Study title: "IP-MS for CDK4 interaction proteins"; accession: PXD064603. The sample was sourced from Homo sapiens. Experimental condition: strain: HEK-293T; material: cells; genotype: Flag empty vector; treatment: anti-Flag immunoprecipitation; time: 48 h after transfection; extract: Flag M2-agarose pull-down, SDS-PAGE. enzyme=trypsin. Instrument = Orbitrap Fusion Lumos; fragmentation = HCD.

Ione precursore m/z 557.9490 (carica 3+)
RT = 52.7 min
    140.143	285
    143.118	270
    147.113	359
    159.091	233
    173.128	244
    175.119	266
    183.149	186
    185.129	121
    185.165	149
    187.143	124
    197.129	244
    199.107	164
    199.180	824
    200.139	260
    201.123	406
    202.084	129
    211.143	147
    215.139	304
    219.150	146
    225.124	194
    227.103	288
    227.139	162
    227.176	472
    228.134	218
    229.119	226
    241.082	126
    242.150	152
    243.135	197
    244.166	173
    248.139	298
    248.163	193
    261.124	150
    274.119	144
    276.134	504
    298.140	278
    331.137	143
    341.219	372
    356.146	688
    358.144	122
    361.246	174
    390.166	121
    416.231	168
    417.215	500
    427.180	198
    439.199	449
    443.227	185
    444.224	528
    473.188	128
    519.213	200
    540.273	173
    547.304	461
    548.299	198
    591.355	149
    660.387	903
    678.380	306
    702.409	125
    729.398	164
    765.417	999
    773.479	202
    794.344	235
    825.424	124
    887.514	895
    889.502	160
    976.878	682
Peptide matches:
  (+57.02)-AFYPEEISSMVLTK (75%)
Measured neutral mass: 1670.825 Da
Fragment ions:
- y1, 147.11
- a2, 248.14
- y2, 248.16
- b2, 276.13
- internal PEE, 356.15
- y3, 361.25
- internal YPE, 390.17
- b3, 439.20
- internal YPEE, 519.21
- y5, 591.36
- y6-H2O, 660.39
- y6, 678.38
- y7, 765.42
- b6, 794.34